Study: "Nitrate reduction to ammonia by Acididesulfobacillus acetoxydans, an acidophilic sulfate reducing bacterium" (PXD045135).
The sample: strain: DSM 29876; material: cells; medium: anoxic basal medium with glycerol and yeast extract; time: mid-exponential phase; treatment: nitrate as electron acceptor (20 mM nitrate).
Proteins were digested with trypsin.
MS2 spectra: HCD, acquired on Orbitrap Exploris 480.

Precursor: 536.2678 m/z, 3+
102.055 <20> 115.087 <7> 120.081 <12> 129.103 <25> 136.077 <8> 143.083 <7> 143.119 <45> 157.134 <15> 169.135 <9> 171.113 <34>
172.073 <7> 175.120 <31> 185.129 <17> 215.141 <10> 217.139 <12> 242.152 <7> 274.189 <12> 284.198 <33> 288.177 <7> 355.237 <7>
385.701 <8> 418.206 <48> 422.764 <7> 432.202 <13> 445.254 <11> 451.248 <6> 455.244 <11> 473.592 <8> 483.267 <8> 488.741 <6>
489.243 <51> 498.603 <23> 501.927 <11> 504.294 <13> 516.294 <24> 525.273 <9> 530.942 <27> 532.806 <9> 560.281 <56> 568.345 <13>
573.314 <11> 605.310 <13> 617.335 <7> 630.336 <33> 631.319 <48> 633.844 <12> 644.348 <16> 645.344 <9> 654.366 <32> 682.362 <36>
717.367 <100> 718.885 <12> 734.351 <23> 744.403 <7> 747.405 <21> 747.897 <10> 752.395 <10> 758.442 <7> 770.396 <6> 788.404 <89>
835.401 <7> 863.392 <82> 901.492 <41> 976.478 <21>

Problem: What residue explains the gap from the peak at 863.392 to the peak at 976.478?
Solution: Subtraction gives 113.086, which matches the residue mass of leucine or isoleucine (L/I) (113.084).

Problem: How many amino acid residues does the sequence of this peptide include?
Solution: It contains 15 residues.

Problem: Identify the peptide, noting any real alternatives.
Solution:
1) TREFAEELAAAGADR [99%]

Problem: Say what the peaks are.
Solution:
mz,ion
175.120,y1
418.206,y4
489.243,y5
560.281,y6
631.319,y7
744.403,y8
605.310,b5
734.351,b6
863.392,b7
432.202,b7(2+)
976.478,b8
488.741,b8(2+)
835.401,a7
102.055,imm(E)
120.081,imm(F)

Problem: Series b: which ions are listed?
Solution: b5, b6, b7 and b8.